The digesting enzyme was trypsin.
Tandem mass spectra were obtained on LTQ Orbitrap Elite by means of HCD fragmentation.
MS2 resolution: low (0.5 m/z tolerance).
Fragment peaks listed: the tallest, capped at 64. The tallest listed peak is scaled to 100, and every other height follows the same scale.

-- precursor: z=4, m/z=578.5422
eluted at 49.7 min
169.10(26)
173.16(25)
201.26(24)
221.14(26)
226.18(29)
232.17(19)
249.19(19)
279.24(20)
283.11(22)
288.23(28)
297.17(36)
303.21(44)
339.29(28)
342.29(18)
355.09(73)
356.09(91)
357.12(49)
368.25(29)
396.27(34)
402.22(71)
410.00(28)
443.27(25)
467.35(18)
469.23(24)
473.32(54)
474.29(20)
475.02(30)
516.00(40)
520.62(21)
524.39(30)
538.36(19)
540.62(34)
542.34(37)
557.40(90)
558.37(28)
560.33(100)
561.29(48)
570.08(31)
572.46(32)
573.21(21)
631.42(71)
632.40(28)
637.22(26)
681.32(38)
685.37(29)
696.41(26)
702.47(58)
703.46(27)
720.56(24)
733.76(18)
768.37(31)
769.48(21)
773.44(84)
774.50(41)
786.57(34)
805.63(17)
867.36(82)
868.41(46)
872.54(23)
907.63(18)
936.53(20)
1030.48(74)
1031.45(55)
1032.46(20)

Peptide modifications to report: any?
Modifications to report: none.

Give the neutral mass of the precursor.
Result 2310.140 Da; calc: (m/z − 1.00728) × 4.

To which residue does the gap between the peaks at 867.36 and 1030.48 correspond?
Observed 163.12, residue mass 163.06, matched to tyrosine (Y).

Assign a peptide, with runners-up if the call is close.
MGHPESEVYLAGPAVAAASAVAGR (confidence 99%)

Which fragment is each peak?
y2 at 232.17 | y3 at 303.21 | y4 at 402.22 | y5 at 473.32 | y5 iso1 at 474.29 | b9++ at 516.00 | y6 at 560.33 | y6 iso1 at 561.29 | b10++ at 572.46 | y7 at 631.42 | y7 iso1 at 632.40 | y8 at 702.47 | y8 iso1 at 703.46 | b14++ at 720.56 | b7 at 768.37 | y9 at 773.44 | y9 iso1 at 774.50 | b16++ at 805.63 | b8 at 867.36 | b8 iso1 at 868.41 | y10 at 872.54 | b9 at 1030.48 | b9 iso1 at 1031.45

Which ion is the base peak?
m/z 560.33 = y6; the last 6 residues (SAVAGR), charge 1+.